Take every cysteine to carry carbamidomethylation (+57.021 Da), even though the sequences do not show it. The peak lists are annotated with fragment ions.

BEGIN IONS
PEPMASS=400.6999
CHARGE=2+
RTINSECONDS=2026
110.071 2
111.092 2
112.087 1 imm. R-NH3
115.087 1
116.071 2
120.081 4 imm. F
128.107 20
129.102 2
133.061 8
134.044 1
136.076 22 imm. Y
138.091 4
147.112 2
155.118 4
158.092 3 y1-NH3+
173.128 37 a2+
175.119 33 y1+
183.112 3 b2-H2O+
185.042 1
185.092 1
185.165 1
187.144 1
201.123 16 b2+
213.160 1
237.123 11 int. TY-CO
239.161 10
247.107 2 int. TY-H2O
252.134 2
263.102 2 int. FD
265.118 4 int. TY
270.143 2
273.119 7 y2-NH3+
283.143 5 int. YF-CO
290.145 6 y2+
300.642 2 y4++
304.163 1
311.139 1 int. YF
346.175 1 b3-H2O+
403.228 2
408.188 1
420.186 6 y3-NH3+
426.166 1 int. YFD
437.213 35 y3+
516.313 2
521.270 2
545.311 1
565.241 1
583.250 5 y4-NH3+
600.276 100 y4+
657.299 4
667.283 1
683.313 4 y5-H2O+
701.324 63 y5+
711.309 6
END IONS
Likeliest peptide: VTYFDR
Estimated probability: 0.99
Molecular formula: C37H53N9O11 | Precursor error: -1.5 ppm | Share of listed intensity explained: 81% | Bonds covered: 5 of 5 | Protein: Dedicator of cytokinesis protein 6 (DOCK6, Q96HP0) | Organism: Homo sapiens | Order not fixed by the main ion series: none

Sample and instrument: Sample source (organism): Homo sapiens. Digest: trypsin. Peptides were fragmented with HCD.